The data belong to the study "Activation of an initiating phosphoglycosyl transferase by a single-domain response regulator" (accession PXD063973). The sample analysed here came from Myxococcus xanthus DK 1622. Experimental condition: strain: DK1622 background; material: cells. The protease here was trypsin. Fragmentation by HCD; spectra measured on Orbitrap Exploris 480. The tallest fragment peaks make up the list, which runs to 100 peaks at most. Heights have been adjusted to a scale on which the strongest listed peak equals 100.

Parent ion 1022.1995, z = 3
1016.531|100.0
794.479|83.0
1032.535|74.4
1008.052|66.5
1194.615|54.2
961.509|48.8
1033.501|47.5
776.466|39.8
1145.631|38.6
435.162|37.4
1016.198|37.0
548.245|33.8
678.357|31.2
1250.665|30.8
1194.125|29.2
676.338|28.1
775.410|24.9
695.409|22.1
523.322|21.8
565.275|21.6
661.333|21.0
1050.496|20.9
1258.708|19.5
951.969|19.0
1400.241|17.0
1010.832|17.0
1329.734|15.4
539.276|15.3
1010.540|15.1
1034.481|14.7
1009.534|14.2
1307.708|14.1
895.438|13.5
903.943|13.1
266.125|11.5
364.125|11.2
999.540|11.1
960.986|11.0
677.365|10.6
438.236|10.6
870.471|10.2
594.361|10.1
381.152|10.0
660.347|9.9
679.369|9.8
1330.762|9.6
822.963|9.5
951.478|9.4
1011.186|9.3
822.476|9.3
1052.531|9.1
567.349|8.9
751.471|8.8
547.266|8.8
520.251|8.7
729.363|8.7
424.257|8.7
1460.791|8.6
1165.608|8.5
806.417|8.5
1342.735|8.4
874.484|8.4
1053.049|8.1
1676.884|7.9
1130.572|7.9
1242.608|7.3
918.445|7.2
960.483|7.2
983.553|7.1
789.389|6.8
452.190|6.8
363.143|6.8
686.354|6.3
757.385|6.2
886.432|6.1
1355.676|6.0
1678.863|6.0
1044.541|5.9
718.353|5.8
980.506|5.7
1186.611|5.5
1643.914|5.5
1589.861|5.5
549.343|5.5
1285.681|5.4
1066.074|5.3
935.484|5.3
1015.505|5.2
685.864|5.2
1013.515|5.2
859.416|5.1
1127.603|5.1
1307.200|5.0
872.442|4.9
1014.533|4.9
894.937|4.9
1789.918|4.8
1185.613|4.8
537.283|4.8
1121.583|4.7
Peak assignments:
m/z 438.236: y3
m/z 539.276: y4
m/z 676.338: y5
m/z 775.410: y6
m/z 874.484: y7
m/z 961.509: y8
m/z 1032.535: y9
m/z 1145.631: y10
m/z 1258.708: y11
m/z 1329.734: y12
m/z 1460.791: y13
m/z 1589.861: y14
m/z 1676.884: y15
m/z 1789.918: y16
m/z 1008.052: y18^2+
m/z 1165.608: y21^2+
m/z 1194.125: y22^2+
m/z 1250.665: y23^2+
m/z 1307.200: y24^2+
m/z 1342.735: y25^2+
m/z 1400.241: y26^2+
m/z 266.125: b2
m/z 381.152: b3
m/z 452.190: b4
m/z 565.275: b5
m/z 678.357: b6
m/z 806.417: b8
m/z 1050.496: b10
m/z 903.943: b17^2+
m/z 960.483: b18^2+
m/z 1052.531: b20^2+
m/z 757.385: y6-H2O
m/z 1014.533: y9-H2O
m/z 1015.505: y9-NH3
m/z 1127.603: y10-H2O
m/z 999.540: y18-NH3^2+
m/z 1121.583: y20-NH3^2+
m/z 1185.613: y22-NH3^2+
m/z 363.143: b3-H2O
m/z 364.125: b3-NH3
m/z 435.162: b4-NH3
m/z 547.266: b5-H2O
m/z 548.245: b5-NH3
m/z 660.347: b6-H2O
m/z 661.333: b6-NH3
m/z 718.353: b7-NH3
m/z 789.389: b8-NH3
m/z 918.445: b9-NH3
m/z 685.864: b13-H2O^2+
m/z 686.354: b13-NH3^2+
m/z 729.363: b14-H2O^2+
m/z 859.416: b16-H2O^2+
m/z 894.937: b17-H2O^2+
m/z 895.438: b17-NH3^2+
m/z 951.478: b18-H2O^2+
m/z 951.969: b18-NH3^2+
m/z 1186.611: b23-NH3^2+
m/z 537.283: a5
m/z 1016.198: parent-H2O^3+
m/z 1016.531: parent-NH3^3+
m/z 960.986: b18^2+ isotope
m/z 1307.708: y24^2+ isotope
Shortlist: {"QHDALLGAEDPKLSEMALLASVVHTYQK": "99%"}
Modified residues: none | Calculated mass: 3063.5699 Da | Precursor error: +2.2 ppm | Share of listed intensity explained: 66% | Cleavages seen: 22 of 27 | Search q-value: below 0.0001 | Organism: Myxococcus xanthus